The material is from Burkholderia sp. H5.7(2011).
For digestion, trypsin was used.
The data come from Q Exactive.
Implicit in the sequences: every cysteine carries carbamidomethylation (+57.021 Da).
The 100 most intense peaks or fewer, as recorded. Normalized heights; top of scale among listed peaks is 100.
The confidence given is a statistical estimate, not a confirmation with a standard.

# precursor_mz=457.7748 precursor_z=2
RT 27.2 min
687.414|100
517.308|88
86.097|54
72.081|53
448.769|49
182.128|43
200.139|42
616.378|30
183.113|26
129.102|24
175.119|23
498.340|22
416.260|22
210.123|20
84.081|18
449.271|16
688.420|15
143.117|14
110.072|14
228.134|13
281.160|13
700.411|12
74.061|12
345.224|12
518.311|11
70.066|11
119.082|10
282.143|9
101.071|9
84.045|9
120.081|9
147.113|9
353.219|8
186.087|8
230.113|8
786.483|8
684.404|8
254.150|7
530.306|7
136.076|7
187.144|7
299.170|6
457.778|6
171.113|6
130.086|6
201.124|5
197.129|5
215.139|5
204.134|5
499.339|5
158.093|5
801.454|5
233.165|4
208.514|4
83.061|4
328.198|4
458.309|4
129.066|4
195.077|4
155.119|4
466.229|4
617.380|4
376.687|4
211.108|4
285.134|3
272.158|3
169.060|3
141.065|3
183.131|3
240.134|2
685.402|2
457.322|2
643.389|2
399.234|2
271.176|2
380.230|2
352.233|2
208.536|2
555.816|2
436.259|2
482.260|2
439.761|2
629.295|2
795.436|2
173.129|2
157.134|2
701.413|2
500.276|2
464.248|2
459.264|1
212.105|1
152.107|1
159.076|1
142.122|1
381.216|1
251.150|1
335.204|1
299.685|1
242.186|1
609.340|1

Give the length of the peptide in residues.
The peptide is 9 residues long.

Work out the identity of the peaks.
72.081: imm V
74.061: imm T
84.045: imm Q-NH3
86.097: imm L/I
101.071: a1
129.066: internal AG
143.117: internal VA-CO
158.093: y1-NH3
171.113: internal VA
173.129: internal VT-CO
175.119: y1
183.113: internal VT-H2O
200.139: a2
201.124: internal VT
210.123: b2-H2O
211.108: b2-NH3
212.105: internal TAG-H2O
228.134: b2
230.113: internal TAG
254.150: internal AVT-H2O
271.176: a3
272.158: internal AVT
281.160: b3-H2O
282.143: b3-NH3
299.170: b3
299.685: y6-H2O++
328.198: y3-NH3
335.204: y7-H2O++
345.224: y3
380.230: b4-H2O
381.216: b4-NH3
399.234: y4-NH3
416.260: y4
448.769: parent-H2O++
449.271: parent-H2O++ isotope
482.260: b5-NH3
517.308: y5
518.311: y5 isotope
609.340: b7-H2O
616.378: y6
617.380: y6 isotope
687.414: y7
688.420: y7 isotope
786.483: y8

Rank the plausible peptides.
QVAVTAGLR
Probability: 0.99
Also possible: n/a

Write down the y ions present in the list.
y1, y3, y4, y5, y6, y7 and y8.

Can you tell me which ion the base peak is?
The identity of the m/z 687.414 peak is y7: the last 7 residues (AVTAGLR), charge 1+.

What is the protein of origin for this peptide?
Porin (BGV66_03555, A0ABD6Q9T7, Burkholderia ubonensis), residues 370 to 378 (shared; other genes: 13).

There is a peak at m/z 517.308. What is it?
Peak m/z 517.308 -> y5: the last 5 residues (TAGLR), charge 1+.